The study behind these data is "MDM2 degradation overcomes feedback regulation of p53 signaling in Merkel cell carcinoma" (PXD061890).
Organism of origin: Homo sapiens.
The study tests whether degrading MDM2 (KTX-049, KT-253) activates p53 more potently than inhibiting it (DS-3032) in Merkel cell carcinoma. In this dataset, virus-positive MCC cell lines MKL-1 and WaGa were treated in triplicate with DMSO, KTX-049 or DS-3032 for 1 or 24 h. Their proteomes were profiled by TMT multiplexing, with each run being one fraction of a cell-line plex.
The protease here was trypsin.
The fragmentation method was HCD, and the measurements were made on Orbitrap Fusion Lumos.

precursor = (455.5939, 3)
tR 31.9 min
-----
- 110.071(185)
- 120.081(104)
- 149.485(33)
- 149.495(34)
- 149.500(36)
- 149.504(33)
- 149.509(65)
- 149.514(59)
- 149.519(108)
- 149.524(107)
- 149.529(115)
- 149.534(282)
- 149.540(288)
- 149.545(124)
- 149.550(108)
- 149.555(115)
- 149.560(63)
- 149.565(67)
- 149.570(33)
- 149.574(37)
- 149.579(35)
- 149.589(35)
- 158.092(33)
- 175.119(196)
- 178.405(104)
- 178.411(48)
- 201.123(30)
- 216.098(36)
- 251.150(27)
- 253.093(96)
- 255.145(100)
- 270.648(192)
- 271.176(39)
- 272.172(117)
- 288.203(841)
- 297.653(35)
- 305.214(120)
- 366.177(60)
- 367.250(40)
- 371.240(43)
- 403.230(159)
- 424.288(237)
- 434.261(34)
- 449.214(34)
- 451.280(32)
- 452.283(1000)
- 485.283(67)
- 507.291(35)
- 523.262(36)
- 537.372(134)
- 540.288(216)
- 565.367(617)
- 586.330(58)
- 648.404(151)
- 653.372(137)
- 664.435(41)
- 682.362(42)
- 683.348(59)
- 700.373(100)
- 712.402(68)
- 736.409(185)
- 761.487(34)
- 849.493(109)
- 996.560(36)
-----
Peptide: [TMTpro]-FIM[Oxidation]LHDIR, almost certain, 99%
Modifications: a TMTpro tag on the N-terminus and oxidation on M3; Chemical formula: C56[13C]7H102N14[15N]2O15S; Mass error: -0.6 ppm; Share of listed intensity explained: 64%; Bond coverage: 7 of 7; Residues whose order the peaks leave open: none
Fragment annotation:
175.12  y1
288.20  y2
403.23  y3
540.29  y4
270.65  y4^2
653.37  y5
452.28  b1
565.37  b2
712.40  b3
158.09  y1-NH3
271.18  y2-NH3
523.26  y4-NH3
736.41  y6-CH4SO
849.49  y7-CH4SO
648.40  b3-CH4SO
761.49  b4-CH4SO
424.29  a1
537.37  a2
434.26  prec-CH4SO^3
251.15  internal-LH
253.09  internal-HD
366.18  internal-LHD
110.07  immonium H
120.08  immonium F
305.21  tag ion